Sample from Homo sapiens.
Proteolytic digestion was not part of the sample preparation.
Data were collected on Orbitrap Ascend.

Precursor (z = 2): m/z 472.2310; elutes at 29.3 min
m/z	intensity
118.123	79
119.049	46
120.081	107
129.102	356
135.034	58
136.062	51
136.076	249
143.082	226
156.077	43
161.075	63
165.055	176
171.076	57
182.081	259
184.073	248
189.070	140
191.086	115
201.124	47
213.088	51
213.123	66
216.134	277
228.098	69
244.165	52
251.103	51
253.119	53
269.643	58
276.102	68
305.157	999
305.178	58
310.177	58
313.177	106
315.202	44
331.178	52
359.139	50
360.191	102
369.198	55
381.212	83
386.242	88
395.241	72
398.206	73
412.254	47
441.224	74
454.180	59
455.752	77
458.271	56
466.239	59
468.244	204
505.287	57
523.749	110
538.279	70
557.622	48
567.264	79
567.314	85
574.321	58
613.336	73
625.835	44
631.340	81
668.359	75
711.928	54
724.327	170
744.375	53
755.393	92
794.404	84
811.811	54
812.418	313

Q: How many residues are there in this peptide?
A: Number of residues: 9.

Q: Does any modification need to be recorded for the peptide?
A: Modifications to report: none.

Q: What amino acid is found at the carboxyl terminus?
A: Y = tyrosine.

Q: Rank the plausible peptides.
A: MGSTVSKAY, 0.99

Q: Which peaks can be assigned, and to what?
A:
- y8, 812.418
- y1, 182.081
- immonium Y, 136.076
- y4, 468.244
- b2, 189.070
- y7, 755.393
- internal VSKA, 386.242
- y5, 567.314
- y8-H2O, 794.404
- y3, 381.212
- y6, 668.359
- b3, 276.102
- a2, 161.075
- y7-H2O²⁺, 369.198
- y2, 253.119
- b8-H2O, 744.375
- b4-H2O, 359.139
- internal VSK, 315.202

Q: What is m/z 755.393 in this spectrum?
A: m/z 755.393: y7, the last 7 residues (STVSKAY), charge 1+.

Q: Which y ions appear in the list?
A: y1, y2, y3, y4, y5, y6, y7 and y8.

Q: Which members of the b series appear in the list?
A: b2 and b3.